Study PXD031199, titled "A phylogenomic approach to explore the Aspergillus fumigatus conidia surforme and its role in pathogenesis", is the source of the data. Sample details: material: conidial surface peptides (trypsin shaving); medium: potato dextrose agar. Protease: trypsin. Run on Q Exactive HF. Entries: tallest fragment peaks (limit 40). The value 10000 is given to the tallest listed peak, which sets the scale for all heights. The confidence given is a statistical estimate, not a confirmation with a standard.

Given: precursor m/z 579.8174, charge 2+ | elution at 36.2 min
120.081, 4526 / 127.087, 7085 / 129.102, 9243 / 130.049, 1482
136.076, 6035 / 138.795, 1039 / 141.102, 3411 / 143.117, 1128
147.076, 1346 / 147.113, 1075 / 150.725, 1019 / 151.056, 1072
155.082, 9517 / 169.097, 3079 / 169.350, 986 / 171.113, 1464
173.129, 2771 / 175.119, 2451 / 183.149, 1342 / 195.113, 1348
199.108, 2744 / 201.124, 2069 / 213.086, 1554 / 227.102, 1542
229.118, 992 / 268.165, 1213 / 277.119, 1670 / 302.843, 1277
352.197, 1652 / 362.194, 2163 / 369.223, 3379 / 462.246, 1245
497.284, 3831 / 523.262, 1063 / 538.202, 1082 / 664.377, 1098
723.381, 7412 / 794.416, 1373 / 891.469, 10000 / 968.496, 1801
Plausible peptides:
1) GPLPAPEQPPR | almost certain
Modified residues: none
Elemental formula: C52H83N15O15
Precursor mass error: +0.8 ppm
Bond coverage: 7 of 10
Measured neutral mass: 1157.620 Da
Fragment assignments: 891.469 is y8, 155.082 is b2, 723.381 is y6, 127.087 is a2, 497.284 is y4, 141.102 is int(PA-CO), 369.223 is y3, 169.097 is int(PA), 199.108 is int(PE-CO), 175.119 is y1, 362.194 is y6^2, 352.197 is y3-NH3, 227.102 is int(PE), 794.416 is y7, 195.113 is int(PP), 268.165 is b3